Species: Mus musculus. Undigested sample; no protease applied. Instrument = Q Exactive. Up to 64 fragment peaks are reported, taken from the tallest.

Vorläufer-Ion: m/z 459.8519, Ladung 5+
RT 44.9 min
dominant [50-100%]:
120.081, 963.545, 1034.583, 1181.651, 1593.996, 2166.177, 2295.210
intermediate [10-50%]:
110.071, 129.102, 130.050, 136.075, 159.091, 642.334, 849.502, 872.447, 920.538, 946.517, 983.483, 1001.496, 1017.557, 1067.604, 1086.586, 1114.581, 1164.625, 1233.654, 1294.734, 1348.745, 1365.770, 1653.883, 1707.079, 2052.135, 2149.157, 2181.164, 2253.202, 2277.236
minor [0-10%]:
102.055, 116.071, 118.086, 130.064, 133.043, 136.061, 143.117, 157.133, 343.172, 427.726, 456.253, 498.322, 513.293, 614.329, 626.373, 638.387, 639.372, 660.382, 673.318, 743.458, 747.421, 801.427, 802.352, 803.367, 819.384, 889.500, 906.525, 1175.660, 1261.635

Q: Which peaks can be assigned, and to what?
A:
| m/z | ion |
|---|---|
| 743.458 | y(6) |
| 906.525 | y(7) |
| 963.545 | y(8) |
| 1034.583 | y(9) |
| 1181.651 | y(10) |
| 1294.734 | y(11) |
| 1365.770 | y(12) |
| 1653.883 | y(14) |
| 2166.177 | y(18) |
| 130.050 | b(1) |
| 343.172 | b(3) |
| 456.253 | b(4) |
| 642.334 | b(5) |
| 1001.496 | b(8) |
| 1114.581 | b(9) |
| 889.500 | y(7)-NH3 |
| 946.517 | y(8)-NH3 |
| 1017.557 | y(9)-NH3 |
| 1164.625 | y(10)-NH3 |
| 1348.745 | y(12)-NH3 |
| 2149.157 | y(18)-NH3 |
| 983.483 | b(8)-H2O |
| 102.055 | a(1) |
| 1086.586 | a(9) |
| 2295.210 | precursor |
| 513.293 | int(GRLW) |
| 120.081 | F immonium |
| 133.043 | C(cam) immonium |
| 136.075 | Y immonium |
| 159.091 | W immonium |

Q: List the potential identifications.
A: [Acetyl]-SGRLWC[Carbamidomethyl]KAIFAGYKRGLRN
Reliability: 99%